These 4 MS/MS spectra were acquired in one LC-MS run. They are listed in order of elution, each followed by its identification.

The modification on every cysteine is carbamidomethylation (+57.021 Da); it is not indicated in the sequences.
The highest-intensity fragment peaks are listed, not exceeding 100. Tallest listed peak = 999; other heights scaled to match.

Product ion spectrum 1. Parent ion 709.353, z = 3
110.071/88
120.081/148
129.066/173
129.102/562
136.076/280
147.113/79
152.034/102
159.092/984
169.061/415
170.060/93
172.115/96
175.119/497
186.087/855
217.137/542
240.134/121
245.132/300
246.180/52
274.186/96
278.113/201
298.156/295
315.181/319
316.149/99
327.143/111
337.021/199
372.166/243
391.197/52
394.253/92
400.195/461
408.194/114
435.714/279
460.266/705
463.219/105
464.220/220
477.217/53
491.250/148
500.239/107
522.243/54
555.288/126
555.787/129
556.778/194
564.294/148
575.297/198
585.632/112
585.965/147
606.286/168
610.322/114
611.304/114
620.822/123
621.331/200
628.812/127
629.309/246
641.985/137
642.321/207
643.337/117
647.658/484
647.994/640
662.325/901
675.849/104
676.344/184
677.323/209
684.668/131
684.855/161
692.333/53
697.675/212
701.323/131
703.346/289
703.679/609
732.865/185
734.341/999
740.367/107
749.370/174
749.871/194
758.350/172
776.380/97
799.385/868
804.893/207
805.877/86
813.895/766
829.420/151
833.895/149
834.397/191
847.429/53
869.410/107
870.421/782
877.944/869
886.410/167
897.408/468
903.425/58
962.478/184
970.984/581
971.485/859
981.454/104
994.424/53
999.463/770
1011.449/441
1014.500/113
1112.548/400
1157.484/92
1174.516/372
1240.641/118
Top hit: GQWKEEQKLEAHSDWVR
Probability correct: 0.99
Other contenders: none
Stretches of unproven order: G1-Q2
Interpreted peaks: y1+ at 175.119, y2+ at 274.186, y3+ at 460.266, y4+ at 575.297, y5+ at 662.325, y6+ at 799.385, y6++ at 400.195, y7+ at 870.421, y7++ at 435.714, y8+ at 999.463, y8++ at 500.239, y9+ at 1112.548, y9++ at 556.778, y10+ at 1240.641, y10++ at 620.822, y11++ at 684.855, y12++ at 749.370, y13++ at 813.895, y14++ at 877.944, y14+++ at 585.632, y15++ at 970.984, y15+++ at 647.658, b2+ at 186.087, b3+ at 372.166, b5+ at 629.309, b6+ at 758.350, b7+ at 886.410, b8+ at 1014.500, b9++ at 564.294, b10++ at 628.812, b12++ at 732.865, b13++ at 776.380, b14++ at 833.895, y8-H2O+ at 981.454, y11-H2O++ at 675.849, y11-NH3++ at 676.344, y12-H2O++ at 740.367, y13-H2O++ at 804.893, y15-NH3++ at 962.478, b2-NH3+ at 169.061, b9-H2O++ at 555.288, b9-NH3++ at 555.787, p-H2O+++ at 703.346, p-NH3+++ at 703.679, int(WK) at 315.181, imm H at 110.071, imm W at 159.092, y14+++ 13C at 585.965, y15+++ 13C at 647.994, y12++ 13C at 749.871, b14++ 13C at 834.397, y15++ 13C at 971.485

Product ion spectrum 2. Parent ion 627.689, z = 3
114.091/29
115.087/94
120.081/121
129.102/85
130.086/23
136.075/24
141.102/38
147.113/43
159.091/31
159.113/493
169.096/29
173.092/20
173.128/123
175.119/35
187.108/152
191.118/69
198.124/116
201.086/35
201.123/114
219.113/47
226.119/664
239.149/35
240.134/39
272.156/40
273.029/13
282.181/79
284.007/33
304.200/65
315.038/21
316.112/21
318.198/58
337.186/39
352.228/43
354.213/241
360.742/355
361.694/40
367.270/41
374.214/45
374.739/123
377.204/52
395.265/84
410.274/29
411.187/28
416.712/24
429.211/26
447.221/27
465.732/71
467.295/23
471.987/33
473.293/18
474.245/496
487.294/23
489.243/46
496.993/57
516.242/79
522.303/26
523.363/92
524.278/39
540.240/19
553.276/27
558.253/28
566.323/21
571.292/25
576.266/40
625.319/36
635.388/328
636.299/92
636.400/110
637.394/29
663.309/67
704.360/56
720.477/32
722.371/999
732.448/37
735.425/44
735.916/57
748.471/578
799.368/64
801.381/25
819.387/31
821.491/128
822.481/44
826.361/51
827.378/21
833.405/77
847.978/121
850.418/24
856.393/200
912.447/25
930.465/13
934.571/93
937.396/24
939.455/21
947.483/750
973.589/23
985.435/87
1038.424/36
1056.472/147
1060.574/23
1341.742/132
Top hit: SVPQKPALIPQPTFTEK
Probability correct: 0.99
Other contenders: none
Stretches of unproven order: S1-V2, P3-Q4, P6-L8, P10-Q11, T13-F14, T15-E16
Interpreted peaks: y1+ at 147.113, y3+ at 377.204, y5+ at 625.319, y6+ at 722.371, y6++ at 361.694, y8+ at 947.483, y8++ at 474.245, y9+ at 1060.574, y12+ at 1341.742, y13++ at 735.425, y15++ at 847.978, b2+ at 187.108, b8+ at 821.491, b9+ at 934.571, y1-H2O+ at 129.102, y1-NH3+ at 130.086, y6-H2O+ at 704.360, y7-NH3+ at 833.405, y7-H2O++ at 416.712, y8-NH3+ at 930.465, y8-NH3++ at 465.732, b2-H2O+ at 169.096, b5-H2O+ at 522.303, a2+ at 159.113, int(PQ-CO) at 198.124, int(PQ) at 226.119, int(PAL) at 282.181, int(PQK) at 354.213, int(PALI) at 395.265, int(KPAL) at 410.274, int(PTFT) at 447.221, int(PQPTF) at 571.292, int(PTFTE) at 576.266, int(PQKPAL) at 635.388, imm F at 120.081

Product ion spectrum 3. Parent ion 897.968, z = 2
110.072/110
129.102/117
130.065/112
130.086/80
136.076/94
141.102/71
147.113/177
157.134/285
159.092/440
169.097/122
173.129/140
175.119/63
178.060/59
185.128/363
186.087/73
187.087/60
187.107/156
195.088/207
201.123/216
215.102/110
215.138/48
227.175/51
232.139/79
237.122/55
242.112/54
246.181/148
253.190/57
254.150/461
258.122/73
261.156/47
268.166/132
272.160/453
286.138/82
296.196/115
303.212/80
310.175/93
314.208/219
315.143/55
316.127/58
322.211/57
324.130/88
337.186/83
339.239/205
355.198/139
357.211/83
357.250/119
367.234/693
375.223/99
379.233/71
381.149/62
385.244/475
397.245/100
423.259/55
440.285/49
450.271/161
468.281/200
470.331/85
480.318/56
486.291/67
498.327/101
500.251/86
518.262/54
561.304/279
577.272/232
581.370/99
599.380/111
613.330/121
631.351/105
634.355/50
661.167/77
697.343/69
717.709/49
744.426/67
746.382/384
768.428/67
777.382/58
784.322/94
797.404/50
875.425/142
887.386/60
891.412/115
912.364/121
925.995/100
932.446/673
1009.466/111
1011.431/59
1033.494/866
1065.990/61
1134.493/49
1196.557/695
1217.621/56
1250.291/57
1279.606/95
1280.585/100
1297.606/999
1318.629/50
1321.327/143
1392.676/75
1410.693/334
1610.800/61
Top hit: AISLLTYTGEGQWEVK
Probability correct: 0.99
Other contenders: none
Stretches of unproven order: A1-I2, G11-Q12
Interpreted peaks: y1+ at 147.113, y2+ at 246.181, y3+ at 375.223, y4+ at 561.304, y6+ at 746.382, y7+ at 875.425, y8+ at 932.446, y9+ at 1033.494, y10+ at 1196.557, y11+ at 1297.606, y12+ at 1410.693, y14+ at 1610.800, b2+ at 185.128, b3+ at 272.160, b4+ at 385.244, b5+ at 498.327, b6+ at 599.380, y1-H2O+ at 129.102, y1-NH3+ at 130.086, y3-H2O+ at 357.211, y11-NH3+ at 1280.585, y12-H2O+ at 1392.676, b3-H2O+ at 254.150, b4-H2O+ at 367.234, b5-H2O+ at 480.318, b6-H2O+ at 581.370, b7-H2O+ at 744.426, a2+ at 157.134, a4+ at 357.250, a5+ at 470.331, int(IS-CO) at 173.129, int(GQ) at 186.087, int(IS) at 201.123, int(LT) at 215.138, int(LL) at 227.175, int(ISL-H2O) at 296.196, int(ISL) at 314.208, int(QW) at 315.143, int(WE) at 316.127, imm Y at 136.076, imm W at 159.092

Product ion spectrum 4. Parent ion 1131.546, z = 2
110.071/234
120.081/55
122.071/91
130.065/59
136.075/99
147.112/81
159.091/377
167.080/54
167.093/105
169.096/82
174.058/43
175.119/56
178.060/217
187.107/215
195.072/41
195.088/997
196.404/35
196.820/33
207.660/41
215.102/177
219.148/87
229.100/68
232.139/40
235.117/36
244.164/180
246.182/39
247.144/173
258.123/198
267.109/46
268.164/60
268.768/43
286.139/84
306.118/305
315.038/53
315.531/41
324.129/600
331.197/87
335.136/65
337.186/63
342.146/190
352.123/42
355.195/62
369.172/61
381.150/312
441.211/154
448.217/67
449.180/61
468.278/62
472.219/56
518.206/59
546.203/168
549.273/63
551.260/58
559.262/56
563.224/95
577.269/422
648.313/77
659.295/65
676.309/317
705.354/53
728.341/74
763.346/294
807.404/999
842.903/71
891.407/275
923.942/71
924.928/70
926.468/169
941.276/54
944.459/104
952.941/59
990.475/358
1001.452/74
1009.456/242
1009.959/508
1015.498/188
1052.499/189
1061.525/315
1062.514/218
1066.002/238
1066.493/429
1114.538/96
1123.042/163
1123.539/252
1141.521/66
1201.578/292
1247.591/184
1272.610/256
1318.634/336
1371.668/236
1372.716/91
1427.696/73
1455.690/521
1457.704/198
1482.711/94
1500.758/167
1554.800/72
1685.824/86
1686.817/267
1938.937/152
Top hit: GHEGPVWQVAWAHPMYGNIL
Probability correct: 0.99
Other contenders: none
Stretches of unproven order: G1-H2, P5-V6, P14-Y16, G17-N18
Interpreted peaks: y7+ at 807.404, y8+ at 944.459, y9+ at 1015.498, y10+ at 1201.578, y11+ at 1272.610, y12+ at 1371.668, y14+ at 1685.824, y17+ at 1938.937, b2+ at 195.088, b3+ at 324.129, b4+ at 381.150, b6+ at 577.269, b7+ at 763.346, b8+ at 891.407, b9+ at 990.475, b10+ at 1061.525, b11+ at 1247.591, b12+ at 1318.634, b13+ at 1455.690, b13++ at 728.341, b16++ at 923.942, b18++ at 1009.456, b19++ at 1066.002, y13-NH3+ at 1482.711, b3-H2O+ at 306.118, b6-H2O+ at 559.262, a2+ at 167.093, a6+ at 549.273, a13+ at 1427.696, p-NH3++ at 1123.042, int(PM) at 229.100, int(HP) at 235.117, int(AW) at 258.123, int(HE) at 267.109, int(YGN) at 335.136, int(YGNI) at 448.217, int(PMYG) at 449.180, int(PMYGN) at 563.224, int(PMYGNI) at 676.309, imm H at 110.071, imm Y at 136.075, imm W at 159.091, b18++ 13C at 1009.959, p-NH3++ 13C at 1123.539

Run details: The material is from Homo sapiens. Fragmentation: HCD.